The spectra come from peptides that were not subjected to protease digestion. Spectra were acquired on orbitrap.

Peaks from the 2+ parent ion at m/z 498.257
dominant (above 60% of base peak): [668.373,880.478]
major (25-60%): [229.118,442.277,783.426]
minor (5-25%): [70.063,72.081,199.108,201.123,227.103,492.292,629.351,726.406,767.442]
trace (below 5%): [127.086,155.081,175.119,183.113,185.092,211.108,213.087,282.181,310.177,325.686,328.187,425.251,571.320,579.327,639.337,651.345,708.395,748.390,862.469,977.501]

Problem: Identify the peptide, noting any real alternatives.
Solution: DPGPHGFLR (confidence 99%)

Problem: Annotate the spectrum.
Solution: {"immonium P": 70.06, "y(1)": 175.12, "a(2)": 185.09, "b(2)": 213.09, "y(4)": 492.29, "y(5)": 629.35, "y(6)": 726.41, "y(7)": 783.43, "y(8)": 880.48}
Likely also present: EVVPEPVAR, charge 2, m/z 498.28; its peaks: b(2) 229.12, b(3) 328.19, y(4) 442.28, y(5) 571.32, y(6) 668.37, y(7) 767.44